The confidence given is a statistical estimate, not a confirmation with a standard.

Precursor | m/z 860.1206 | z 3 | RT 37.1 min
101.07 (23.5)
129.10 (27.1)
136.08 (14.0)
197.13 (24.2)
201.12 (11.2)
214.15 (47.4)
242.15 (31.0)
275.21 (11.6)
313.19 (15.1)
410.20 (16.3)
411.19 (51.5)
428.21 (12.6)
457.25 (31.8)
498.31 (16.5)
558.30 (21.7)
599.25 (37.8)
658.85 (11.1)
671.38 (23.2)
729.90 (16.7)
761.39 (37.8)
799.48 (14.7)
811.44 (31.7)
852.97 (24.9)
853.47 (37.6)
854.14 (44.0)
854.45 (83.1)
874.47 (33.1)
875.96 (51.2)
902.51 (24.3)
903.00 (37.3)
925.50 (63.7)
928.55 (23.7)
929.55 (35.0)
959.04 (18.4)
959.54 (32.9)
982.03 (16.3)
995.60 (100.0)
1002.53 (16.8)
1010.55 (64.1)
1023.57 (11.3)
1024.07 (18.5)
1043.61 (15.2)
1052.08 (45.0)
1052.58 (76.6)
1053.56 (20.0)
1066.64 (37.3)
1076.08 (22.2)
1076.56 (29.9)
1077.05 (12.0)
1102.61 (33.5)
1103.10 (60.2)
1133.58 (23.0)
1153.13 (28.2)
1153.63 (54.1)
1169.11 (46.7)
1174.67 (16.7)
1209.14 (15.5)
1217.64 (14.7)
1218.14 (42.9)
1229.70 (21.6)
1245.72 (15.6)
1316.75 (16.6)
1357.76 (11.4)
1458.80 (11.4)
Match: QLADMGLVEYTQYAPVKLTPQGR
How sure: secure, 99%
Elemental formula: C115H184N30O35S
Matched intensity: 51%
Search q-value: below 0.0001
Protein match: Transcriptional regulator MntR (Amuc_0246, B2UME0)
Protein positions: 47-69
Protein's organism: Akkermansia muciniphila
Measured neutral mass: 2577.340 Da
Residues whose order the peaks leave open: Q1-L2, P15-V16, P20-R23
Assignments: 101.07 is a1; 136.08 is imm. Y; 197.13 is PV internal; 214.15 is a2; 242.15 is b2; 313.19 is b3; 410.20 is b4-H2O; 411.19 is b4-NH3; 428.21 is b4; 457.25 is y4; 498.31 is y9(2+); 558.30 is y5; 599.25 is b6-NH3; 671.38 is y6; 729.90 is y13(2+); 799.48 is y7; 811.44 is y14(2+); 854.45 is precursor-NH3(3+); 875.96 is y15(2+); 925.50 is y16(2+); 982.03 is y17(2+); 995.60 is y9; 1010.55 is y18(2+); 1066.64 is y10; 1076.08 is y19(2+); 1133.58 is y20(2+); 1169.11 is y21(2+); 1229.70 is y11; 1357.76 is y12; 1458.80 is y13

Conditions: Taxonomy: Akkermansia muciniphila ATCC BAA-835. The sample: strain: MucT (ATCC BAA-835); material: cells; medium: basal medium; treatment: vehicle control; time: 12 h. The digesting enzyme was trypsin. Acquisition details: instrument Orbitrap Exploris 480, fragmentation HCD.